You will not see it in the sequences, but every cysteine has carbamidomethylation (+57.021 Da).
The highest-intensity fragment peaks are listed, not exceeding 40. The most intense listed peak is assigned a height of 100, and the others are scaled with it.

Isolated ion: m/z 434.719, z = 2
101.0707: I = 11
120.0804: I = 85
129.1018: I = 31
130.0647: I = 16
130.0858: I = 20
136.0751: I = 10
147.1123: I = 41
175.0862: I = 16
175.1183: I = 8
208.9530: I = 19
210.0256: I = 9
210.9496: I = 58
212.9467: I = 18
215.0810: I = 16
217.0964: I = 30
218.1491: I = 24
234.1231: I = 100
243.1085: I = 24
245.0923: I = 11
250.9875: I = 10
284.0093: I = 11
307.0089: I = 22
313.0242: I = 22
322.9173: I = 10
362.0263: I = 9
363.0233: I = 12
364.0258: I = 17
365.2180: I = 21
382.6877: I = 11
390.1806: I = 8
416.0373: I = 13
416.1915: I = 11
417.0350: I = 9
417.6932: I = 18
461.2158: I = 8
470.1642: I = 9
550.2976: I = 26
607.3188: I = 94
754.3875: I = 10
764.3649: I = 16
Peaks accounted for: immonium Q (101.0707) | immonium F (120.0804) | y1-H2O+ (129.1018) | y1-NH3+ (130.0858) | y1+ (147.1123) | y2+ (218.1491) | a2+ (234.1231) | int. GGQ (243.1085) | b2-NH3+ (245.0923) | y3+ (365.2180) | y5+ (550.2976) | y6+ (607.3188) | y7+ (754.3875)
Hits:
#1 NFGGQFAK	99%
Modified residues: none
Calculated monoisotopic mass: 867.4239 Da
Intensity explained: 55%
Bonds covered: 6 of 7
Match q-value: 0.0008
Protein match: Nuclear pore complex protein Nup153 (ranbp2.L, A0A8J1MB46)
Species: Xenopus laevis

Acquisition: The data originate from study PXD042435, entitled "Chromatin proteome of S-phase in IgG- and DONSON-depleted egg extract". Sample source (organism): Xenopus laevis. Conditions of this sample: material: egg extract replicating chromatin; fraction: band 02. The digestion used trypsin. Instrument of acquisition: Orbitrap Fusion Lumos.